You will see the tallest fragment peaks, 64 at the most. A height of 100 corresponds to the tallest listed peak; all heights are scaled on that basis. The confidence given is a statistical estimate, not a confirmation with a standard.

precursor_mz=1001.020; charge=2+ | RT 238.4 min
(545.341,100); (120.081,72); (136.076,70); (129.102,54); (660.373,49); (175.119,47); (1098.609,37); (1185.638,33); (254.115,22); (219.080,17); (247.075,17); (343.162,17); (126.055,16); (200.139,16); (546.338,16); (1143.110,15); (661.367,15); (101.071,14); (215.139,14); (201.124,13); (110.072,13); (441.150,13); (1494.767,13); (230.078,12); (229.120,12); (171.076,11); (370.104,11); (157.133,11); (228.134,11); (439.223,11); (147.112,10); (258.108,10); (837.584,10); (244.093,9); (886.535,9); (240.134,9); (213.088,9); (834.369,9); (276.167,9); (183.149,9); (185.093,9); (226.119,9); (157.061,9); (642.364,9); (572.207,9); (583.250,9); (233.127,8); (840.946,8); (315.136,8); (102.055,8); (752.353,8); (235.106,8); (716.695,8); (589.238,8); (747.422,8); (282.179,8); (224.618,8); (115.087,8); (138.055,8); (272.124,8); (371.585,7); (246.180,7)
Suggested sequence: DMIDNLLSPDLIDGVLTR selected as M+1
Probability: 0.85
Other contenders: DMIDN(deam)LLSPDLIDGVLTR [0.05]
The extra dalton could be deamidation or an isotope peak.
Mods: none
Theoretical neutral mass: 1999.0296 Da
Matched intensity: 35%
Observed mass: 2000.025 Da (M+1 peak)
Stretches of unproven order: D1-M2, I3-N5, P9-D10, G14-L16
Assigned peaks for the leading candidate:
mz,ion
175.12,y1
219.08,a2
247.08,b2
272.12,int DGV
276.17,y2
343.16,int IDN
545.34,y5
572.21,b5-17
589.24,b5
642.36,y6-18
660.37,y6
886.54,y8
1098.61,y10
1185.64,y11

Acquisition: Taxonomy: Homo sapiens. Experimental condition: material: primary fibroblasts; treatment: untreated control; extract: nuclear protein fraction; method: LC-MS/MS Q Exactive, data-dependent, label-free. Proteolysis: trypsin. The fragments were produced by HCD.